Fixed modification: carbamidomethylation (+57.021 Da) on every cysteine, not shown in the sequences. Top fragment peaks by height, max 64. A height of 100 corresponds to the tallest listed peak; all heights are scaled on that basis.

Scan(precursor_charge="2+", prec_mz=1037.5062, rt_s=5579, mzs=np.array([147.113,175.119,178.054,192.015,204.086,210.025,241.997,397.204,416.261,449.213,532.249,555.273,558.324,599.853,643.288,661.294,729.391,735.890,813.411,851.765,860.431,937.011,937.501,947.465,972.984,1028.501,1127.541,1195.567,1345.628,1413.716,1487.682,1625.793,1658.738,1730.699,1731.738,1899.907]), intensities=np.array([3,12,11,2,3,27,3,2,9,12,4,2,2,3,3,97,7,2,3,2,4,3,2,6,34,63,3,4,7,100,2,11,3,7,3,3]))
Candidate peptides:
  EYRPDGPALQSMPSEQIR (0.90)
Modifications: none | Calculated mass: 2072.9949 Da | Intensity explained: 82% | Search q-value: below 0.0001 | Protein match: Eukaryotic translation initiation factor 3 subunit A (eIF3a, Q9VN25) | Taxon: Drosophila melanogaster | Measured neutral mass: 2072.998 Da | Residues the ladder does not order: Y2-R3, P4-D5, G6-Q10, P13-E15, Q16-I17
Identified fragments: y13+ 1413.72; b5+ 661.29; precursor-H2O++ 1028.50; y17++ 972.98; y1+ 175.12; b3+ 449.21; y15+ 1625.79; y3+ 416.26; b12+ 1345.63; y6+ 729.39; y8+ 947.47; YRPD internal 532.25; y7+ 860.43; b17+ 1899.91; b15+ 1658.74; b5-H2O+ 643.29; b10+ 1127.54; y15++ 813.41; b10-H2O++ 555.27

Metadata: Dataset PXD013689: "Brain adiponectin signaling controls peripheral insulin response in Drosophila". Taxonomy: Drosophila melanogaster. Sample details: material: whole larvae lysate; extract: anti-Myc immunoprecipitation. Proteolytic enzyme: trypsin. Spectra were acquired on Q Exactive.